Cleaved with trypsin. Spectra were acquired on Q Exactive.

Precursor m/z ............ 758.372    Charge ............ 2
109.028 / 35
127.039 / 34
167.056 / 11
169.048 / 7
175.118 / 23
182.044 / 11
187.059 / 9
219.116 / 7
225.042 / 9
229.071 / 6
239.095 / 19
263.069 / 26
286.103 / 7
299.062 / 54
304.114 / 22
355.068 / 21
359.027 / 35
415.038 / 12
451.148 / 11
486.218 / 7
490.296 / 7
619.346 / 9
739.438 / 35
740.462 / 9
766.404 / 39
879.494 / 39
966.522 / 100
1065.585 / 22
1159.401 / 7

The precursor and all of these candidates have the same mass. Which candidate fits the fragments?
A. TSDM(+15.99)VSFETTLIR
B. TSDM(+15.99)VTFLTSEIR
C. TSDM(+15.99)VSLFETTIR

Choice C (TSDM(+15.99)VSLFETTIR). Matched fragment ions of the b and y series: 6 for A, 5 for B and 9 for C.

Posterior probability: 0.99
Peak labels: 175.118 = y1; 490.296 = y4; 619.346 = y5; 766.404 = y6; 879.494 = y7; 966.522 = y8; 1065.585 = y9; 304.114 = b3; 451.148 = b4; 286.103 = b3-H2O; 486.218 = b5-CH4SO; 263.069 = int. DM(+15.99)